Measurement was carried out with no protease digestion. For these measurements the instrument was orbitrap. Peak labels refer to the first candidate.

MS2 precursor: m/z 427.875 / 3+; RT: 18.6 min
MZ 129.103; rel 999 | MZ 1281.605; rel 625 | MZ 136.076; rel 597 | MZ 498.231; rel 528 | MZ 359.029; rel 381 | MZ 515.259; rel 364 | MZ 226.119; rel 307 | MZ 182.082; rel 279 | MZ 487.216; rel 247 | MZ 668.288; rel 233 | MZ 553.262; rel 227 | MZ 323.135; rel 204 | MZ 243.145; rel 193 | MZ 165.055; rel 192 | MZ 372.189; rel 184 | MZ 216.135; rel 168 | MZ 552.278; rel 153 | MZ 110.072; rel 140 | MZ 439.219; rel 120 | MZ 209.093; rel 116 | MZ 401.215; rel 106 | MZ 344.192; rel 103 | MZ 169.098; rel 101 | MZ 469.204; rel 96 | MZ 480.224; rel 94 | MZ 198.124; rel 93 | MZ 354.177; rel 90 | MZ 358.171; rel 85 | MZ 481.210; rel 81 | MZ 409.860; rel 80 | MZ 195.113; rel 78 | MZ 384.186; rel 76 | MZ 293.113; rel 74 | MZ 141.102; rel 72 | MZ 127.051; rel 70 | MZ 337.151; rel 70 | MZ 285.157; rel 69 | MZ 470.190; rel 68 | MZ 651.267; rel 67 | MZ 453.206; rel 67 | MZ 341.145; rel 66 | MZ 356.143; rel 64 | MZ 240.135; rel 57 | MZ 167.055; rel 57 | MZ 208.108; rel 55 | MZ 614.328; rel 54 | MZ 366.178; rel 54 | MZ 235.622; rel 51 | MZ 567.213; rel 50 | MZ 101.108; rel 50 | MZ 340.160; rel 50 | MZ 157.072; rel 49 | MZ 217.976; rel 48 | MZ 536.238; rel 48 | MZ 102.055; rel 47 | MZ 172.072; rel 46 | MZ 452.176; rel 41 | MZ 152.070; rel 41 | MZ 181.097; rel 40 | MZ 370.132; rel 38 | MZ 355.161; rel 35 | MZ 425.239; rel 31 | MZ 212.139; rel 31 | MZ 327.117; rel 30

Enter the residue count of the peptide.
Its length is 11 residues.

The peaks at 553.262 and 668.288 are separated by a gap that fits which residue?
The step is 115.026; aspartate (D) has residue mass 115.027 and matches it.

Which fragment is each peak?
1281.605 [p], 136.076 [imm Y], 498.231 [b5-NH3], 515.259 [b5], 182.082 [y1], 487.216 [int(DNKE)], 668.288 [y5], 553.262 [y4], 372.189 [int(NKE)], 216.135 [b2], 439.219 [y3], 401.215 [b4], 344.192 [b3], 198.124 [b2-H2O], 354.177 [int(NKE-H2O)], 358.171 [int(DNK)], 384.186 [y6²⁺], 293.113 [y2-H2O], 651.267 [y5-NH3], 614.328 [b6], 101.108 [a1], 536.238 [y4-NH3], 102.055 [imm E]

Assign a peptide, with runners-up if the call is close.
1) KSQGNVDNKEY - 99%